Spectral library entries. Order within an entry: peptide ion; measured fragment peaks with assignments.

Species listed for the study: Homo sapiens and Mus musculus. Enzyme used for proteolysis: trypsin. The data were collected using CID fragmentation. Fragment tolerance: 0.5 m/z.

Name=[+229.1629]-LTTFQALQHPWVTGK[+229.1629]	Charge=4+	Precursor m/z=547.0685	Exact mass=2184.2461
# mass  abundance (%)  Annotation
265.63  7
267.61  29  y3^2
268.45  7
276.07  6
326.35  4
337.73  13
346.71  15
349.19  5
355.10  4
358.04  3
376.20  26  y1
377.13  6  y1 iso1
399.72  4
410.69  19
422.31  3
426.17  3
432.10  4
433.19  39  y2
434.33  4  y2 iso1
437.28  3
446.32  44  b6^2
450.30  5
463.71  3
486.62  7
492.98  12
495.72  26
498.85  26  y11^3
501.37  8
502.79  49  b7^2
504.27  18
509.35  5
511.01  4
512.00  4
517.04  4
518.46  12
523.27  5
525.28  3
527.25  22  y7^2 or b3-H2O
528.30  10
529.39  15
530.46  5
531.81  6
532.92  7
534.28  31  y3
535.33  15  y3 iso1
536.41  5
537.39  3
538.49  39
540.88  7
541.58  7
542.56  7
566.01  3
569.28  21
573.68  6
575.58  5
579.38  14
582.36  8
583.38  5
585.30  81
588.57  3
591.22  23  y8^2
591.84  25
592.68  4
597.60  7
598.22  10
604.95  3
633.28  5  y4
635.16  5
636.15  3
638.75  8
639.52  4
641.28  3
647.68  17  y9^2
648.51  21
651.30  8
674.58  23
675.65  8
683.40  43  y10^2
684.19  24
685.28  12
686.44  7
692.73  21
715.29  4
729.89  4
739.01  11
747.58  28  y11^2
748.53  6
752.27  5
761.94  5
777.08  24  b11^2
778.15  7
798.28  5
820.37  5  b5
826.86  100  b12^2
843.55  7
877.08  7
878.06  4
891.39  7  b6
892.52  7
990.54  5
//
Chance of being right: 99%

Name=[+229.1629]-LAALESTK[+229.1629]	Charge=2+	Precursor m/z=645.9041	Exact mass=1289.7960
# mass  abundance (%)  Annotation
230.36  88
315.25  21  a1
342.10  12
343.18  87  b1
375.12  15
376.24  56  y1
386.36  14  a2
414.21  82  b2
415.12  10  b2 iso1
431.85  10
444.33  12
454.55  10
457.18  10  a3
473.18  12
477.36  28  y2
478.27  15
485.22  88  b3
486.19  15  b3 iso1
504.82  17
527.26  10
545.86  16
547.28  25  y3-NH3
549.96  10
551.08  11
563.51  10
564.22  100  y3
565.22  15  y3 iso1
568.61  18
570.24  10
575.72  25
577.02  24
583.43  10
590.02  17
591.38  10
592.40  12
598.27  56  b4
599.32  11  b4 iso1
602.15  25
604.19  21
605.13  18
609.64  31
610.46  17
613.64  45
614.50  23
615.52  15
623.28  12
624.13  57
624.97  12
625.67  17
627.60  22
629.70  12
630.45  22
631.35  13
633.23  12
634.60  46
637.04  92  parent-H2O^2
638.46  51
667.86  25
684.06  12
685.14  10
686.01  33
687.50  10
693.46  97  y4
699.36  13
707.76  14
708.89  22
709.87  14
718.19  11
727.37  87  b5
728.62  28
730.50  17
734.60  11
742.98  13
756.77  15
772.35  15
774.51  10
780.54  10
806.74  93
814.66  31
818.34  11
841.41  15
877.60  88  y6
890.31  11
897.44  12  b7-H2O
915.76  15
917.38  11
933.34  11
948.46  96  y7
949.34  26  y7 iso1
965.44  12
975.29  16
976.30  10
1061.65  32
1062.39  15
1132.61  56
1133.60  85
1134.68  61
1135.57  65
1136.51  37
1137.45  28
//
Chance of being right: 99%

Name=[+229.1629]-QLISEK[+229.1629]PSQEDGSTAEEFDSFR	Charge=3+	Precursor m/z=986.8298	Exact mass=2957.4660
# mass  abundance (%)  Annotation
358.04  5  b1
409.18  20  y3
443.57  4
471.28  14  b2
565.77  3
579.33  17  b6^2
580.25  3
584.67  11
662.81  5
671.24  19  y5 or b4
672.22  4
735.78  3
791.00  3
800.21  26  y6 or b5
801.44  7
821.54  4
826.13  3
848.75  7
849.82  3
857.54  71  b11^2
858.39  6
889.18  3
903.44  3
911.38  4
914.56  5
929.13  8
929.94  10  b13^2
935.37  9
946.04  4
947.15  6
953.70  9
954.93  100
957.07  3
958.42  4
959.83  5
960.79  3
963.47  3
964.30  7
965.30  7
966.15  5
967.26  3
968.59  9
971.42  10  b14-NH3^2 or b14-H2O^2
975.39  6
976.95  3
978.76  5
1000.61  3
1001.52  5
1003.59  3
1007.48  4
1015.91  3
1021.99  3
1028.33  6
1065.56  3
1067.19  4
1071.32  5
1079.98  28  y17^2 or b16^2
1080.94  4
1081.87  3
1101.25  7  y9
1131.25  4
1138.41  4
1139.78  3
1145.12  7
1149.62  4
1157.59  12  b6
1188.16  29  y19^2 or y10
1189.44  4
1209.24  3
1218.01  5  b18^2
1227.65  4
1228.53  3
1244.70  7  y20^2
1245.44  40  y11
1246.51  21  y11 iso1
1247.60  3
1257.01  4
1258.04  3
1267.10  6
1275.54  31  b19^2
1276.26  19
1292.66  3
1300.92  12  y21^2
1310.00  5
1319.31  3
1320.01  3
1357.30  5
1360.69  3
1361.49  4
1364.79  3
1370.26  3
1392.41  12  b21^2
1393.54  7
1394.72  3
1400.97  17
1402.08  19
1403.05  9
1489.07  5
1801.64  5  y16
1802.67  6  y16 iso1
//
Chance of being right: 99%

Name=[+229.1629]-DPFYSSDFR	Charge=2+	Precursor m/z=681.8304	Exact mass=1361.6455
# mass  abundance (%)  Annotation
230.20  3
273.23  4
287.22  1
288.24  1
305.23  4  y2-NH3
322.20  72  y2
323.38  4
344.27  2
345.12  21  b1
346.28  1
376.34  3
418.29  1
466.58  1
503.33  1
504.42  2
523.07  1
524.20  1
531.10  1
533.57  1
558.10  1
573.38  2
575.36  2
589.32  2  b3
595.09  1
601.06  1
611.44  1
615.25  2
625.24  1
628.45  1
636.02  1
650.12  4
651.39  1
652.15  1
653.83  1
655.49  1
657.08  1
657.82  1
660.13  1
660.83  2
661.58  3
663.78  6
666.08  3
667.29  3
670.09  5
670.84  4
672.81  5  parent-H2O^2
673.58  5
674.60  1
675.75  1
697.19  2
735.30  1
752.36  3  b4
753.47  3
770.06  1
770.84  1
783.38  1
787.45  2
788.91  1
813.10  1
823.01  1
833.47  3
834.95  1
839.13  2
872.87  1
889.22  1
926.60  1
944.08  3
944.93  1
1018.50  30  y8
1019.51  4  y8 iso1
1020.41  2
1023.33  3  b7-H2O
1040.38  1
1041.36  100  b7
1042.25  31  b7 iso1
1043.29  4
1134.47  1
1188.47  3  b8
1205.31  2
1206.52  1
1207.46  3
//
Chance of being right: 99%

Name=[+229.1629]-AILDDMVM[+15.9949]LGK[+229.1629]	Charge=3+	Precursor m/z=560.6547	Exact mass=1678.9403
# mass  abundance (%)  Annotation
221.38  2
230.27  2
233.08  3
260.96  2
265.45  2
273.81  4
315.01  2
347.40  31  y4^2
376.14  19  y1
377.27  2  y1 iso1
396.73  7  y5^2
415.14  1
431.65  2
432.26  3
433.25  87  y2
434.25  11  y2 iso1
444.90  7
445.99  1
461.77  2
462.93  2
471.78  6
475.48  2
477.86  2
485.39  3
491.19  2
494.32  32  b7^2
500.46  2
502.13  2
503.02  2
505.46  2
507.63  6
508.54  2
519.18  2
520.19  5
524.81  2
527.31  2  b3
528.48  4
529.92  2
534.61  2
535.43  3
536.56  3
538.61  6
539.47  7
541.74  4
542.69  15
543.78  2
545.14  4
546.33  39  y3
547.44  6  y3 iso1
548.53  3
549.54  2
551.82  12
554.57  6
555.46  2
567.93  100  b8^2
569.15  2
571.25  2
574.45  3
578.46  2
592.79  3
594.96  2
597.82  2
603.55  2
607.20  1
609.29  1
610.33  7
611.29  1
614.44  5
615.32  2
619.32  2
620.46  2
623.53  2
624.48  96  b9^2
640.01  2
640.98  2
642.35  2  b4
644.01  2
645.07  2
652.90  28  b10^2
658.53  2
676.42  6
677.08  4
686.64  2
687.72  2
693.40  15  y4
694.40  4  y4 iso1
699.26  2
739.77  2
750.58  1
757.77  9
761.40  2
762.97  2
813.20  2
888.37  16  b6
889.32  6  b6 iso1
969.56  2
987.46  20  b7
988.55  10  b7 iso1
1134.50  10  b8
1135.73  3
//
Chance of being right: 99%